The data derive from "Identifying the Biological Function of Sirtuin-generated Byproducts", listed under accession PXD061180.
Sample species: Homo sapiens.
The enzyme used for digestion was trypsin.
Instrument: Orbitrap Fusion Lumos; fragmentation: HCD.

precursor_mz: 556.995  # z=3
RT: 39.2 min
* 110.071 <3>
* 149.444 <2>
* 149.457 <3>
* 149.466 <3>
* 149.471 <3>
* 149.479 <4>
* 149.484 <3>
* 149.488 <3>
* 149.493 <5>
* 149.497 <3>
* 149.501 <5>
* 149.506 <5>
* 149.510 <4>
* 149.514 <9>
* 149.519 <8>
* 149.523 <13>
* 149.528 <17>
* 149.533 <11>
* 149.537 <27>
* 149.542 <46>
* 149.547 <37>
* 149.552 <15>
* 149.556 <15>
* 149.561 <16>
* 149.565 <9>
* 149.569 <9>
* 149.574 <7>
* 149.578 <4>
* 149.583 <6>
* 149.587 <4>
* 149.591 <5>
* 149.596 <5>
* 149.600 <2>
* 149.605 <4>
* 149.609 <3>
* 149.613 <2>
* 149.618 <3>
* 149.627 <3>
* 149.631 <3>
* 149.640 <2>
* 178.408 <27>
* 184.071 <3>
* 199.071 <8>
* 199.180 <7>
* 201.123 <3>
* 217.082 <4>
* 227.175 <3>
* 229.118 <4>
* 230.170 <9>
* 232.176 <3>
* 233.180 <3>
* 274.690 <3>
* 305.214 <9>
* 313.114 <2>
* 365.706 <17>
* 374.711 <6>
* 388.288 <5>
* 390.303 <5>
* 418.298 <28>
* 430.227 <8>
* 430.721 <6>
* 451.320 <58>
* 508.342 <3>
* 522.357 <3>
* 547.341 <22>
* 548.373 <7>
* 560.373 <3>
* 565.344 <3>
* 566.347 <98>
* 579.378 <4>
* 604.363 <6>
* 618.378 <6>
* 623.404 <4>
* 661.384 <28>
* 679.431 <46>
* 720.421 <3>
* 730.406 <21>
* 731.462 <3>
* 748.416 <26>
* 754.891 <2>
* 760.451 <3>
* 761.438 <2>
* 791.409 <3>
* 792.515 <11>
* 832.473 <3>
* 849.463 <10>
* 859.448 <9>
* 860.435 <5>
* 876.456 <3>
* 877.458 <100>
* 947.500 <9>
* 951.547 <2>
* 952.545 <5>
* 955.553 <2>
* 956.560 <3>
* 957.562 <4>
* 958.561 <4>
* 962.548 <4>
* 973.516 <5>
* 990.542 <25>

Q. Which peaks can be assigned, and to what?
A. 199.071 is internal SE-H2O, 199.180 is internal LL-CO, 201.123 is internal LD-CO, 217.082 is internal SE, 227.175 is internal LL, 229.118 is internal LD, 305.214 is cleaved tag, 390.303 is a1, 418.298 is b1, 451.320 is y1, 547.341 is b2, 566.347 is y2, 661.384 is b3, 679.431 is y3, 720.421 is a4, 730.406 is b4-H2O, 748.416 is b4, 792.515 is y4, 849.463 is a5, 859.448 is b5-H2O, 860.435 is b5-NH3, 877.458 is b5, 962.548 is a6, 973.516 is b6-NH3, 990.542 is b6

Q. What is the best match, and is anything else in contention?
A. [+304.2071]-IENSELLDK[+304.2071]
Estimated probability: 99%
Could also be: none close

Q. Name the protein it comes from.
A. Zinc finger CCCH-type antiviral protein 1 (ZC3HAV1, Q7Z2W4), residues 762 to 770.

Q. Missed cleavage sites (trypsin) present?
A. None present.

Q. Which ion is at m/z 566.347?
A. Ion y2 is the peak at m/z 566.347: the last 2 residues (DK), charge 1+.

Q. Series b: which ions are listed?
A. b1, b2, b3, b4, b5 and b6.